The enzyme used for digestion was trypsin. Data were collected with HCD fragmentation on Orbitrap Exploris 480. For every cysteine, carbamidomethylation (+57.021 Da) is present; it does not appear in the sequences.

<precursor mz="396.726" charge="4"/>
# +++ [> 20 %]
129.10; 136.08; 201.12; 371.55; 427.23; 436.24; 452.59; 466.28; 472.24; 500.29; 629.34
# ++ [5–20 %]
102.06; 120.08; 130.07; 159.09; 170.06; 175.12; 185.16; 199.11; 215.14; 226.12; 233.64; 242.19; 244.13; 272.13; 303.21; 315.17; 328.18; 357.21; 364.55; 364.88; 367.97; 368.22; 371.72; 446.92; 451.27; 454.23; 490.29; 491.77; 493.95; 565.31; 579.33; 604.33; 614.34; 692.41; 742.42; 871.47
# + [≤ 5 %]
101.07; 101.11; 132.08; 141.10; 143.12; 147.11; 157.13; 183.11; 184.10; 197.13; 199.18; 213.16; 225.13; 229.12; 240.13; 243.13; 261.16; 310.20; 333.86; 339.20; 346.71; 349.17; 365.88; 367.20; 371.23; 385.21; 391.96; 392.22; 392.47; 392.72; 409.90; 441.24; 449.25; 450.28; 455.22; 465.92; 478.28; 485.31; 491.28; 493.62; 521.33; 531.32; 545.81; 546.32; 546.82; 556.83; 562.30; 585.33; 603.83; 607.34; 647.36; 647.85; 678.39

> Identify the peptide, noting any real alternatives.
DLKDIKELYYKR (confidence 99%)

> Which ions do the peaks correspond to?
- 371.55: y8^3
- 500.29: y7^2
- 472.24: b4
- 136.08: immonium Y
- 201.12: a2
- 466.28: y3
- 436.24: y6^2
- 452.59: y10^3
- 427.23: y6-H2O^2
- 629.34: y4
- 303.21: y2
- 175.12: y1
- 357.21: b3
- 742.42: y5
- 367.97: y11^4
- 871.47: y6
- 491.77: y7-NH3^2
- 614.34: y9^2
- 371.72: y5^2
- 244.13: KD internal
- 368.22: y11^4+i
- 215.14: EL-CO internal
- 315.17: y4^2
- 242.19: LK internal
- 454.23: b4-H2O
- 233.64: y3^2
- 102.06: immonium E
- 490.29: y11^3
- 229.12: b2
- 678.39: y10^2
- 392.47: parent-NH3^4
- 455.22: b4-NH3
- 339.20: b3-H2O
- 556.83: y8^2
- 409.90: y9^3
- 392.72: parent-NH3^4+i
- 371.23: IKE internal
- 243.13: EL internal
- 333.86: y7^3
- 585.33: b5
- 478.28: b8^2
- 491.28: y7-H2O^2
- 485.31: KDIK internal
- 101.11: immonium K
- 449.25: y3-NH3
- 225.13: y3-NH3^2